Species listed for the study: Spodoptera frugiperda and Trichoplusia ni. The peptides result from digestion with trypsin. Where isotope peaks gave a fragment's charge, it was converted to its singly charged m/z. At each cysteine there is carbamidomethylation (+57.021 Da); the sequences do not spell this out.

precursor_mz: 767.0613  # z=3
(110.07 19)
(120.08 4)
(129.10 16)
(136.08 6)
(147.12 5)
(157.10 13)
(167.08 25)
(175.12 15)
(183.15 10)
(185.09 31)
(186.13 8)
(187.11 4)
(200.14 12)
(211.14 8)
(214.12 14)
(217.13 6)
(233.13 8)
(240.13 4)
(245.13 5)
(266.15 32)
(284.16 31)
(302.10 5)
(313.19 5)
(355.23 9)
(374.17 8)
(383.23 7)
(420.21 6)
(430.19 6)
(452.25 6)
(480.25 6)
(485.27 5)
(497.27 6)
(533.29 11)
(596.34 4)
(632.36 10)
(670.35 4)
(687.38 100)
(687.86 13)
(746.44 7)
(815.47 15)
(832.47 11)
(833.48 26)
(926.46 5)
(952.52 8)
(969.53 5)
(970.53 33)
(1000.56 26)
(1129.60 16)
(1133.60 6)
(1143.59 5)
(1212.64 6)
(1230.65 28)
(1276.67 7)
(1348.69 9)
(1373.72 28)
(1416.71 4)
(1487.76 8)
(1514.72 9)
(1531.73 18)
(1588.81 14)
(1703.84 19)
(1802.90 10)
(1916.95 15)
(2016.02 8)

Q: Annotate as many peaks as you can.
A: 175.12: y1 +R, 687.38: y7, 815.47: y8 +K, 1000.56: y10 +GQ, 1129.60: y11 +E, 1276.67: y12 +F, 1373.72: y13 +P, 1487.76: y14 +N, 1588.81: y15 +T, 1703.84: y16 +D, 1802.90: y17 +V, 1916.95: y18 +N, 2016.02: y19 +V, 185.09: b2 +PS, 284.16: b3 +V, 383.23: b4 +V, 497.27: b5 +N, 596.34: b6 +V, 926.46: b9 +DTN, 670.35: y7-NH3, 167.08: b2-H2O, 266.15: b3-H2O, 480.25: b5-NH3, 157.10: a2, 355.23: a4, 187.11: internal-SV, 214.12: internal-VN, 217.13: internal-PF-CO, 245.13: internal-PF, 313.19: internal-VVN, 374.17: internal-PFE, 430.19: internal-NVDT, 120.08: immonium F

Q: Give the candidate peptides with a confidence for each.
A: {"PSVVNVDTNPFEGQKPGTSGLR": "99%"}

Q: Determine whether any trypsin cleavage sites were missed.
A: Missed cleavages: none.

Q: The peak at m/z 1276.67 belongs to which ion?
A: Peak m/z 1276.67 -> y12: the last 12 residues (FEGQKPGTSGLR), charge 1+.

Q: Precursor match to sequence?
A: The computed m/z is 767.0608; the error is therefore +0.7 ppm.